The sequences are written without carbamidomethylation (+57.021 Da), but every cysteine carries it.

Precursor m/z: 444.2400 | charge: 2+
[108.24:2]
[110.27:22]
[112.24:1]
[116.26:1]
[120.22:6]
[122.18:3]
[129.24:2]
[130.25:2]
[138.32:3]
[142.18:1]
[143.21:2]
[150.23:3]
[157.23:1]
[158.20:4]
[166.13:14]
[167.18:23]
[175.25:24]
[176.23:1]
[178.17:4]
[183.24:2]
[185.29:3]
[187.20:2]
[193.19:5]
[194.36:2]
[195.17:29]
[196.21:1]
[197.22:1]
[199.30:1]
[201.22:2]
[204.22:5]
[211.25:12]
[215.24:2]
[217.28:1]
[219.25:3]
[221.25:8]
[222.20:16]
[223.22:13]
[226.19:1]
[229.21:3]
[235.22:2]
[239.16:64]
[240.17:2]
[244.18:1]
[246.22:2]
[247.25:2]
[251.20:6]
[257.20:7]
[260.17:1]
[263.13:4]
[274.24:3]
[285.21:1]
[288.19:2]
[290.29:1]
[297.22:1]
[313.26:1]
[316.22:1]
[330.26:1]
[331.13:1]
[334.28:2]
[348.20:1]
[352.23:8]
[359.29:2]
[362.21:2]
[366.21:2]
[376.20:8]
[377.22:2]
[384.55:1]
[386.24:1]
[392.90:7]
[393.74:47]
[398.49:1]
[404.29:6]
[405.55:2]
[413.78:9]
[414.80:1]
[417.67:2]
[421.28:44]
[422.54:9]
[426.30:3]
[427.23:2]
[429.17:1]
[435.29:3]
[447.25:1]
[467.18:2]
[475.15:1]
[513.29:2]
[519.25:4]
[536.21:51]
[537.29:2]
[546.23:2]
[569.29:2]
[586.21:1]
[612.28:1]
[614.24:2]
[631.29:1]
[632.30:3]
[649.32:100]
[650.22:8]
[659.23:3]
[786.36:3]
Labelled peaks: {"175.25": "y1", "274.24": "y2", "421.28": "y3", "536.21": "y4", "649.32": "y5", "786.36": "y6", "393.74": "y6²⁺", "239.16": "b2", "352.23": "b3", "467.18": "b4", "158.20": "y1-NH3", "257.20": "y2-NH3", "404.29": "y3-NH3", "519.25": "y4-NH3", "632.30": "y5-NH3", "221.25": "b2-H2O", "211.25": "a2", "435.29": "parent-H2O²⁺", "110.27": "imm. H", "120.22": "imm. F", "537.29": "y4 isotope", "650.22": "y5 isotope"}
Hits: {"THIDFVR": "firm"}
Formula: C40H62N12O11 | Bond coverage: 6 of 6 | Measured neutral mass: 886.465 Da | Cleavage: one end was not made by the enzyme

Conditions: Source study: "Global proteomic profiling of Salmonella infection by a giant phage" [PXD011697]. The analysed material came from Salmonella phage SPN3US. Sample conditions: material: cells; medium: M9CA medium with glucose. The proteins underwent trypsin digestion. Mass spectrometer: Orbitrap Fusion Lumos. Fragment tolerance: 0.5 m/z.